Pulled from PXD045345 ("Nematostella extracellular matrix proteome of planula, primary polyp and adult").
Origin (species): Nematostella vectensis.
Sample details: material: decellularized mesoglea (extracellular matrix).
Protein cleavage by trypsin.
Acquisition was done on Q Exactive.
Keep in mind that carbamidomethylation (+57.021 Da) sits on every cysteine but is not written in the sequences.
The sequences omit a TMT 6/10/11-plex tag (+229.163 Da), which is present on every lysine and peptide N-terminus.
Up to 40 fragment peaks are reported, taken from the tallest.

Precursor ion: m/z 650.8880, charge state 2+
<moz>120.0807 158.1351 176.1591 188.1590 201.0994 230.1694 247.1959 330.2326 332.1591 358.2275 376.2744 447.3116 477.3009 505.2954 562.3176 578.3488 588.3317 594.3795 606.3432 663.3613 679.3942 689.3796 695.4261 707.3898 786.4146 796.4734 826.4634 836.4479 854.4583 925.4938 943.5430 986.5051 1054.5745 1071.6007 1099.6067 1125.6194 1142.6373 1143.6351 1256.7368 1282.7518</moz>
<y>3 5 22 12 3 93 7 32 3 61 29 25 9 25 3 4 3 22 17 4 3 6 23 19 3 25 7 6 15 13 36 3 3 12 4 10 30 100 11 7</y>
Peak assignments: y1 376.2744, y2 447.3116, y3 594.3795, y4 695.4261, y5 796.4734, y6 943.5430, b1 358.2275, b2 505.2954, b3 606.3432, b4 707.3898, b5 854.4583, b6 925.4938, b3-H2O 588.3317, b4-H2O 689.3796, b5-H2O 836.4479, a1 330.2326, a2 477.3009, a3 578.3488, a4 679.3942, a5 826.4634, immonium F 120.0807, whole tag 230.1694
Peptide matches:
* QFTTFAK (99%)
Modified residues: only the fixed ones
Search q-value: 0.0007
Order not shown by the fragments: none